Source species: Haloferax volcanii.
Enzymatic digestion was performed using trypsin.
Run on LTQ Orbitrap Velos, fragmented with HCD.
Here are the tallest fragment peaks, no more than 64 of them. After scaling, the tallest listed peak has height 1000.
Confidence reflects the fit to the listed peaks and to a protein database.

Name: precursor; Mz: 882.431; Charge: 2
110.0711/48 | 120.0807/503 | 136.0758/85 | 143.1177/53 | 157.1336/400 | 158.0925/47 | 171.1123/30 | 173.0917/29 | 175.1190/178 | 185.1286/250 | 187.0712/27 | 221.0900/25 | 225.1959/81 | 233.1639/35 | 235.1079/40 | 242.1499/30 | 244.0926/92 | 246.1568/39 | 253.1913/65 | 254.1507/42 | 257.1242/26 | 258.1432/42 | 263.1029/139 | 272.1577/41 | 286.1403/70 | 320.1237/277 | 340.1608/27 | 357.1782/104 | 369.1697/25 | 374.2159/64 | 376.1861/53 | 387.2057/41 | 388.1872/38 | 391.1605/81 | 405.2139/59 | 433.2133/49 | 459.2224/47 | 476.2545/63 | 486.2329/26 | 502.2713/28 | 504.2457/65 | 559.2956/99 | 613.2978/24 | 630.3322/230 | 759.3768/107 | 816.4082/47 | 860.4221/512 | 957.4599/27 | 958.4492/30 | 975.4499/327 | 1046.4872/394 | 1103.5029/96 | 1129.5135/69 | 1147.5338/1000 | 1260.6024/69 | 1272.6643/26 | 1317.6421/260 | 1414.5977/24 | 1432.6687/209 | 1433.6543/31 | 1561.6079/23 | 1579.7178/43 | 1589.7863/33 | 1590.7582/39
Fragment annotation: y11 1147.53 | y8 860.42 | F immonium 120.08 | a2 157.13 | y10 1046.49 | y9 975.45 | FDG internal 320.12 | y13 1317.64 | b2 185.13 | y6 630.33 | y14 1432.67 | y1 175.12 | FD internal 263.10 | y7 759.38 | y5 559.30 | DGI internal 286.14 | b5 504.25 | y3 374.22 | a5 476.25 | LFD internal 376.19 | GI-CO internal 143.12 | y1-NH3 158.09 | FD-CO internal 235.11 | y2 246.16 | GI internal 171.11 | TA internal 173.09 | y4 502.27 | AD internal 187.07 | QQ internal 257.12 | b5-H2O 486.23
Peptide: ALFDGITADTEAGQQAR
Match confidence: confident
Mods: none; Elemental formula: C74H118N22O28; Bonds covered: 15 of 16; Precursor neutral mass: 1762.847 Da; Order taken from the database: A1-L2